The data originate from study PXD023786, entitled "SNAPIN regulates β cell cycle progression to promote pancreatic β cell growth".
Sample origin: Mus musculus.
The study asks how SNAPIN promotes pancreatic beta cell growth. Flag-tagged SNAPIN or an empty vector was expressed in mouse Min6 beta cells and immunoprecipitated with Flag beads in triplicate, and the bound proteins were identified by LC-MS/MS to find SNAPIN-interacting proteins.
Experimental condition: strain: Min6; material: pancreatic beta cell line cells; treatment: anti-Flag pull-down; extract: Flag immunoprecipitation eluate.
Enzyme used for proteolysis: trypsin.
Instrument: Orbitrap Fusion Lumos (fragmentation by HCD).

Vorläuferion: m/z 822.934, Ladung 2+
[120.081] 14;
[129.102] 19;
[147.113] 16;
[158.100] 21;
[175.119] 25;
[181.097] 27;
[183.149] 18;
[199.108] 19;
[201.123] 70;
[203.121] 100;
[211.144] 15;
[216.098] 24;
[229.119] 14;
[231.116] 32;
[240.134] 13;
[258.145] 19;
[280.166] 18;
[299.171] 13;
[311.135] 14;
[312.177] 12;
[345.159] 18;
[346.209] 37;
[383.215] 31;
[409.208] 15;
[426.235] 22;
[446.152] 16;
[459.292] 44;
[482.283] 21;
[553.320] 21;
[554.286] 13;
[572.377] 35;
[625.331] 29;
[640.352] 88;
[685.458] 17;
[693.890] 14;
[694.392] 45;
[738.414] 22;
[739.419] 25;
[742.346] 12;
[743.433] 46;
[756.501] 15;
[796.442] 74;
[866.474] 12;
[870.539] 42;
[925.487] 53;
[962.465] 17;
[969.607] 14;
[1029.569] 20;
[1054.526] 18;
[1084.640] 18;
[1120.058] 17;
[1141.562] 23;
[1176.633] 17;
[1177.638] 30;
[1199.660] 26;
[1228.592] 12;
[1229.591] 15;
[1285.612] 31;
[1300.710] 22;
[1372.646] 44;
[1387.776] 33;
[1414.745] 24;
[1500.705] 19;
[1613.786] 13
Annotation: 147.11 -> y1, 346.21 -> y3, 459.29 -> y4, 572.38 -> y5, 685.46 -> y6, 756.50 -> y7, 870.54 -> y8, 969.61 -> y9, 1084.64 -> y10, 1199.66 -> y11, 1300.71 -> y12, 1414.75 -> y13, 231.12 -> b2, 345.16 -> b3, 129.10 -> y1-H2O, 258.15 -> y2-NH3, 203.12 -> a2, 299.17 -> internal-NAI, 446.15 -> internal-NTDD
Rank 1: MVNTDDVNAIILAQK
Confidence in the match: secure
Modified residues: none
Formula: C70H121N19O24S
Measured neutral mass: 1643.853 Da
Residues the ladder does not order: M1-V2, A13-Q14